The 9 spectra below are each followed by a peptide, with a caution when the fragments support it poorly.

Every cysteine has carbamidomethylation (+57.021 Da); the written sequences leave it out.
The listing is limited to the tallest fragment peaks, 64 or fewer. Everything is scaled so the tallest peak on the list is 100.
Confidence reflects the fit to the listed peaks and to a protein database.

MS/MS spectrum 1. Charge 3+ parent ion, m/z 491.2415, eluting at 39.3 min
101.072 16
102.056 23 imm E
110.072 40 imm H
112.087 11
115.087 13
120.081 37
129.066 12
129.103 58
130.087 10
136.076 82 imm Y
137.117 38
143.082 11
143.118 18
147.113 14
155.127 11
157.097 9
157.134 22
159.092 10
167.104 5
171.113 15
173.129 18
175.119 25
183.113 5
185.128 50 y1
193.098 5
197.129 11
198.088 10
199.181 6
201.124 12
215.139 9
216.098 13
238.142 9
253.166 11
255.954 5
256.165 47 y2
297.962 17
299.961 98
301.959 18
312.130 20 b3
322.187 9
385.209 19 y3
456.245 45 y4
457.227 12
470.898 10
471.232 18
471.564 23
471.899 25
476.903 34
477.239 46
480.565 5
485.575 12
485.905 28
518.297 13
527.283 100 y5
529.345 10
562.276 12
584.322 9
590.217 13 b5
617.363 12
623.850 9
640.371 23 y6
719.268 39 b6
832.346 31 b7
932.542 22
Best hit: SSHYDELLAAEAR(+10.01)
Assignment confidence: very high, 99%
Calculated monoisotopic mass: 1470.6978 Da
Explained intensity: 37%
Bond coverage: 9 of 12
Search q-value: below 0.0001
Order taken from the database: S1-H3, Y4-D5

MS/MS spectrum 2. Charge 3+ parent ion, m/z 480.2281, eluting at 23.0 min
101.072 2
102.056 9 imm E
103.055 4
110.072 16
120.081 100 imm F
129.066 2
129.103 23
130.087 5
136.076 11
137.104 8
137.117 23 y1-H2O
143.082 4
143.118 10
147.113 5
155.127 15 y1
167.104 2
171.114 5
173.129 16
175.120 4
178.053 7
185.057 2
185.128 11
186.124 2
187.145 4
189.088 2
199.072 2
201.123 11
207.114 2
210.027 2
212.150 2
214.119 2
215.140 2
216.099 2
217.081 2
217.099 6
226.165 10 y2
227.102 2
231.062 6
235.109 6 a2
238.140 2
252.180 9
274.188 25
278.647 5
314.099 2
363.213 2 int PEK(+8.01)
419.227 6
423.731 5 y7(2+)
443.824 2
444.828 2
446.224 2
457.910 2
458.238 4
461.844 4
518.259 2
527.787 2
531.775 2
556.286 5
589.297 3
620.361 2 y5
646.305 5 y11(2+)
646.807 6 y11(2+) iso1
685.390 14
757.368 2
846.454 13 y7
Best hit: FDDTNPEK(+8.01)EEAK(+8.01)
Assignment confidence: low, 55%
Close rivals: anything else, low, 45%

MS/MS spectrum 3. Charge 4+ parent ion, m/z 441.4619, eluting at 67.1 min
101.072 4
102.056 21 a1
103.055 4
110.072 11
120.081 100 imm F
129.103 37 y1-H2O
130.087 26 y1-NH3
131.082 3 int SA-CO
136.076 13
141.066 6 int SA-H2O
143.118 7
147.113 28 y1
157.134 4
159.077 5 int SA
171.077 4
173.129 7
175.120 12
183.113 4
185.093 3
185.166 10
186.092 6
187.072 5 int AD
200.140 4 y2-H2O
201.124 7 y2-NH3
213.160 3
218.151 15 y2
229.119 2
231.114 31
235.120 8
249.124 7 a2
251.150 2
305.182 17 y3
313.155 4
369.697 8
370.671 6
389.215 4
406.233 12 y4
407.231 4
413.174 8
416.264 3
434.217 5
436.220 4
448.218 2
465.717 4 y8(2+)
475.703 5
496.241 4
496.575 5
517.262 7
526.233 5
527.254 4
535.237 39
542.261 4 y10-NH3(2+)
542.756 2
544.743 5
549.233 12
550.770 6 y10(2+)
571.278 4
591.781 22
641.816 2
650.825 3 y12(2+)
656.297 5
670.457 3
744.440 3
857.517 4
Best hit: EFADSLGIPFLETSAK + a calcium ion in place of two protons (+37.947 Da) (site open)
Assignment confidence: low, 40%
Close rivals: anything else, low, 60%

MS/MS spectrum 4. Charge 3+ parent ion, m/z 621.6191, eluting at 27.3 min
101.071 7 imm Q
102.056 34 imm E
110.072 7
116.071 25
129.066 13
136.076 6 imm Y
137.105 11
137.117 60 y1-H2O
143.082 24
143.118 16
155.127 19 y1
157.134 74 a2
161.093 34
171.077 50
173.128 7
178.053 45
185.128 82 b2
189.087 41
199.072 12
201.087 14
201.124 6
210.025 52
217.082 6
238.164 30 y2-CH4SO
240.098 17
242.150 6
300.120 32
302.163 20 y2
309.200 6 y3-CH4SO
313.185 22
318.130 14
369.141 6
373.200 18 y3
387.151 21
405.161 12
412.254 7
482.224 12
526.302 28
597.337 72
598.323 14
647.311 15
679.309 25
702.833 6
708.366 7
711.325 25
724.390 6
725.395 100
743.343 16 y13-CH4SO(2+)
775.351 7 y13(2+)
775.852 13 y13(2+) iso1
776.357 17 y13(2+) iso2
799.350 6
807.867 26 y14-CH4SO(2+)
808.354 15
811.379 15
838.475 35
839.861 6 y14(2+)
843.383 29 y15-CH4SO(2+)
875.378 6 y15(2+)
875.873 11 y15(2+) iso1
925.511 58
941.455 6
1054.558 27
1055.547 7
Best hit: LAEQAER(+10.01)YDDMASAM(+15.99)K(+8.01)
Assignment confidence: high, 85%
Close rivals: anything else, very low, 15%
Calculated monoisotopic mass: 1861.8305 Da
Explained intensity: 33%
Bond coverage: 6 of 15
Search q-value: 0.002
Order taken from the database: Q4-S13

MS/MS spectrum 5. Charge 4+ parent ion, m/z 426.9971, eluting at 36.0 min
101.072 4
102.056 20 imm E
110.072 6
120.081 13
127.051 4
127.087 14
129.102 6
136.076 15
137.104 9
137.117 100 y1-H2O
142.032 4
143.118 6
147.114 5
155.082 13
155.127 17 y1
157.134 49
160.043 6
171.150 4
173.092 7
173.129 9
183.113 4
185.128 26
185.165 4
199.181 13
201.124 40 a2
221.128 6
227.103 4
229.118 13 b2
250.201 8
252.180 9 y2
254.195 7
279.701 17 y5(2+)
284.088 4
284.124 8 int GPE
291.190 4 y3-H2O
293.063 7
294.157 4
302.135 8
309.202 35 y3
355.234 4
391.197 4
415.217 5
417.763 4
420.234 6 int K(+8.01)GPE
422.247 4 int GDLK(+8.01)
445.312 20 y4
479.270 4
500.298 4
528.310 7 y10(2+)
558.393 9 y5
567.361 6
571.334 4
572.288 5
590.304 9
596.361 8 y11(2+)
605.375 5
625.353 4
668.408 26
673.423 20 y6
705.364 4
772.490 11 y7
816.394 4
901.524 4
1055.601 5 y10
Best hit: VEGDLK(+8.01)GPEVDIK(+8.01)GPK(+8.01)
Assignment confidence: low, 50%
Close rivals: VEGDLK(+8.01)GPEVDLK(+8.01)GPK(+8.01), low, 50%
Mass alone cannot separate the I and L versions.

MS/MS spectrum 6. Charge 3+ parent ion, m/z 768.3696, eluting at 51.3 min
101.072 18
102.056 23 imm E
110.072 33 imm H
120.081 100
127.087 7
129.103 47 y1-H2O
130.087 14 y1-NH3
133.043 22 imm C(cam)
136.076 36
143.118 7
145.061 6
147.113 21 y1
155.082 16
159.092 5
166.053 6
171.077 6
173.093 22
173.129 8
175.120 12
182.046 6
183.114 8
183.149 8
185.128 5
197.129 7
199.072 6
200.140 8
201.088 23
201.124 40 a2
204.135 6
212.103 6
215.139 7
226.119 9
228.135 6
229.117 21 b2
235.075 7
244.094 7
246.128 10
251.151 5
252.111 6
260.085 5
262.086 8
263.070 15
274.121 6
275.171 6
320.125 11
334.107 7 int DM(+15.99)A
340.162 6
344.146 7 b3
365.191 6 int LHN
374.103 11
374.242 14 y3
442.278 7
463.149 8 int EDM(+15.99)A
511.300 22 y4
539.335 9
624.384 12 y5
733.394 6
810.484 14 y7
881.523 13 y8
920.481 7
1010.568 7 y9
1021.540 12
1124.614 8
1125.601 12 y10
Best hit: VEDM(+15.99)AELTCLN(+0.98)EASVLHNLK
Assignment confidence: high, 90%
Calculated monoisotopic mass: 2302.0821 Da
Explained intensity: 40%
Bond coverage: 10 of 19
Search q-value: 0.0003
Order taken from the database: V1-E2, M4-L10, S14-V15, N18-L19

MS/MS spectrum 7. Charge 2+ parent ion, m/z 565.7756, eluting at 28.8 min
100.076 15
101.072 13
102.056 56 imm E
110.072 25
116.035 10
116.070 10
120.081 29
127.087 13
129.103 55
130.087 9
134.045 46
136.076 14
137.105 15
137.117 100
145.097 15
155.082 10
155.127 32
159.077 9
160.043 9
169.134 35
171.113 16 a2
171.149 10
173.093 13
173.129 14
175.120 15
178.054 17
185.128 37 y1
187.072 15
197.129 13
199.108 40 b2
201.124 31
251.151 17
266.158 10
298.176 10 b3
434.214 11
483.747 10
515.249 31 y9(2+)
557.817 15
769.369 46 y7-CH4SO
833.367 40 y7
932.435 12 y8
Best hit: TPVSEDM(+15.99)LGR(+10.01)
Assignment confidence: low, 55%
Close rivals: anything else, low, 45%

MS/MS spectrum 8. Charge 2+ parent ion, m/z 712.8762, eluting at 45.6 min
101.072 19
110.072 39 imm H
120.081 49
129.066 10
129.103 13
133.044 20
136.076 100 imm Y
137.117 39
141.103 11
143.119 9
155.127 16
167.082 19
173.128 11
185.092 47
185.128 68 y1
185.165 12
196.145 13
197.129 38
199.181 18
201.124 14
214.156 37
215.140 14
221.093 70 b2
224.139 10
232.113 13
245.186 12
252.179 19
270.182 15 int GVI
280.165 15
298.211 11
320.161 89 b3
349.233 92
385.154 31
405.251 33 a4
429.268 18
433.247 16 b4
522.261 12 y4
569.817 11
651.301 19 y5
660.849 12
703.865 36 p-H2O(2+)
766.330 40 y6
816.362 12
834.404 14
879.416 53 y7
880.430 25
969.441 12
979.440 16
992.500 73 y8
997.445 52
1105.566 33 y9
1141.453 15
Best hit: YGVIILDEAHER(+10.01)
Assignment confidence: very high, 99%
Calculated monoisotopic mass: 1423.7335 Da
Explained intensity: 47%
Bond coverage: 8 of 11
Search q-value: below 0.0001
Order taken from the database: Y1-G2, A9-E11

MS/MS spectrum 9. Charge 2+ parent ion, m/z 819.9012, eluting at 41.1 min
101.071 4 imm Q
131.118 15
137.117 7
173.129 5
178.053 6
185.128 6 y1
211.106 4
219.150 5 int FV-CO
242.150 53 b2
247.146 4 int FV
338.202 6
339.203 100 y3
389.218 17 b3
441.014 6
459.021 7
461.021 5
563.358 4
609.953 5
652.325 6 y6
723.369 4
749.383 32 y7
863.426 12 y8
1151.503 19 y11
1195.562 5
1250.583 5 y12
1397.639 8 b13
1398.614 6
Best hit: IQFVGACNPPTDPGR(+10.01)
Assignment confidence: very high, 99%
Calculated monoisotopic mass: 1637.7859 Da
Explained intensity: 76%
Bond coverage: 9 of 14
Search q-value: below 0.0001
Order taken from the database: I1-Q2, G5-C7, P10-D12

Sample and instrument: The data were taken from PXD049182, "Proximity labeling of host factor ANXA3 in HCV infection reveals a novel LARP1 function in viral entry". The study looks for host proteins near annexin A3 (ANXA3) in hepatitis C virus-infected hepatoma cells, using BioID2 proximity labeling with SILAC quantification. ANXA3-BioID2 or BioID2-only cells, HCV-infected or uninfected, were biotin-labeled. The sample: organism: Homo sapiens; hepatitis C virus; strain: Huh7.5; material: cell lysate streptavidin pull-down; extract: biotinylated proteins, streptavidin enrichment, in-gel trypsin digest. The proteins underwent trypsin digestion. Measured on Q Exactive (HCD).